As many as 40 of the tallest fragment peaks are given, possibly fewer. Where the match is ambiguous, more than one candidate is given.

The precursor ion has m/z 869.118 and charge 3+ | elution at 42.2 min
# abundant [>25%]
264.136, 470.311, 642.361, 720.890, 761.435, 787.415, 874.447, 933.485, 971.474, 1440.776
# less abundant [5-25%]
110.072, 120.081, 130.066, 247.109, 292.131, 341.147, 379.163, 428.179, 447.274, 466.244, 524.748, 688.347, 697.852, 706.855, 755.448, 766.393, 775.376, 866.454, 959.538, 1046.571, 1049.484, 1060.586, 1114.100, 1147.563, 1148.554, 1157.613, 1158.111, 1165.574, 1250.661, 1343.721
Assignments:
  470.311 y4
  642.361 y6
  755.448 y7
  959.538 y9
  1060.586 y10
  1343.721 y12
  1440.776 y13
  720.890 y13++
  1114.100 y20++
  1157.613 y21++
  292.131 b2
  379.163 b3
  1165.574 b10
  1049.484 b9-NH3
  524.748 b9-H2O++
  1147.563 b10-H2O
  1148.554 b10-NH3
  264.136 a2
  341.147 int PEN
  428.179 int SPEN
  447.274 int PLHV
  688.347 int PENPLH
  110.072 imm H
  120.081 imm F
  1158.111 y21++ isotope
Call: QYSPENPLHVPPWTGFIGDPVVR, fairly high
PTMs: none | Intensity explained: 57% | Bonds covered: 9 of 22 | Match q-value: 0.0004 | Cleavage: one end was not made by the enzyme | Order not fixed by the main ion series: Q1-Y2, P4-V10, P12-W13, G15-F16, G18-D19, P20-R23

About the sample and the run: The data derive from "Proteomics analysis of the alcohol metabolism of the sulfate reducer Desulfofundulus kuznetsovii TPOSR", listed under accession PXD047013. Taxon: Desulfofundulus sp. TPOSR. Experimental condition: strain: TPOSR (DSM 110707); genome: GCF_011393055.1; material: cells; treatment: methanol (20 mM) as electron donor; time: mid-exponential phase. Digestion of the proteins employed trypsin. Instrument = Orbitrap Exploris 480; fragmentation = HCD.